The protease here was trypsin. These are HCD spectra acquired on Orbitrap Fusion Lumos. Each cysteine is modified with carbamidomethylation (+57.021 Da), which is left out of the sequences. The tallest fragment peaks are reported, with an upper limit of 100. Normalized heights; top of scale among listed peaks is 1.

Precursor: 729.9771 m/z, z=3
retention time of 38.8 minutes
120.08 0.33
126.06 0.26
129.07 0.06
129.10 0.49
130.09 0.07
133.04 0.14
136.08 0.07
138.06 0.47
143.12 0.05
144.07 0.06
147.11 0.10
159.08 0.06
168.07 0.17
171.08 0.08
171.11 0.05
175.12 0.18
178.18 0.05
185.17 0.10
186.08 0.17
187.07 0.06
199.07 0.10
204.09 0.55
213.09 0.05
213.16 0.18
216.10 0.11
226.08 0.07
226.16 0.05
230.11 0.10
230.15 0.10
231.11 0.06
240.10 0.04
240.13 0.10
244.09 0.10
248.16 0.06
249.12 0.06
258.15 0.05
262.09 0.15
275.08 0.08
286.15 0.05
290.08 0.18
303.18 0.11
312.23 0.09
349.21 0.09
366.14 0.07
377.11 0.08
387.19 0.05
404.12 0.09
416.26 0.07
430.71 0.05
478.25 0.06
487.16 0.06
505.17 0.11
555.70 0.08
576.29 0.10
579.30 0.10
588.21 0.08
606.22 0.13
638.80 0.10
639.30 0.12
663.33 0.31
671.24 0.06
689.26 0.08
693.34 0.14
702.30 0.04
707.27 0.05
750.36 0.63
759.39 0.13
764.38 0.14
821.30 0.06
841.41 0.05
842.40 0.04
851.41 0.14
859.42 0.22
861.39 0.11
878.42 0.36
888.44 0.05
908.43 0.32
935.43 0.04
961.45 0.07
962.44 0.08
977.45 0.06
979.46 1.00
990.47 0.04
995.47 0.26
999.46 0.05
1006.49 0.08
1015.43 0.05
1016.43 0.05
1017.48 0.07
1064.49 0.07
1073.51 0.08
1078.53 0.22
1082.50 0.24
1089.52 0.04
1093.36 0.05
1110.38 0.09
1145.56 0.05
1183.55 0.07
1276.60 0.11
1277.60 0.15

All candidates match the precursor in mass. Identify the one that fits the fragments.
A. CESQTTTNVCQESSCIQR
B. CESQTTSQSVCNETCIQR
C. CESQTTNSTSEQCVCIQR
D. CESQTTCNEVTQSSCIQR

The answer is CESQTTCNEVTQSSCIQR, option D.

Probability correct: 99%
Assigned peaks: 133.04 -> a1; 175.12 -> y1; 262.09 -> a2; 286.15 -> y2-NH3; 290.08 -> b2; 303.18 -> y2; 377.11 -> b3; 404.12 -> int. CNE; 416.26 -> y3; 430.71 -> y7-H2O++; 487.16 -> b4-H2O; 505.17 -> b4; 576.29 -> y4; 588.21 -> b5-H2O; 606.22 -> b5; 663.33 -> y5; 689.26 -> b6-H2O; 707.27 -> b6; 750.36 -> y6; 861.39 -> y7-NH3; 878.42 -> y7; 961.45 -> y8-H2O; 962.44 -> y8-NH3; 979.46 -> y8; 1078.53 -> y9; 1093.36 -> b9-NH3; 1110.38 -> b9
Probable co-eluting peptide: TKSENGLEFTSSGSANTETTK, 3+, precursor 730.35. Ions: 147.11 -> y1; 230.15 -> b2; 248.16 -> y2; 349.21 -> y3; 478.25 -> y4; 579.30 -> y5; 693.34 -> y6; 764.38 -> y7; 851.41 -> y8; 859.42 -> b8; 908.43 -> y9; 995.47 -> y10; 1006.49 -> b9; 1082.50 -> y11; 1183.55 -> y12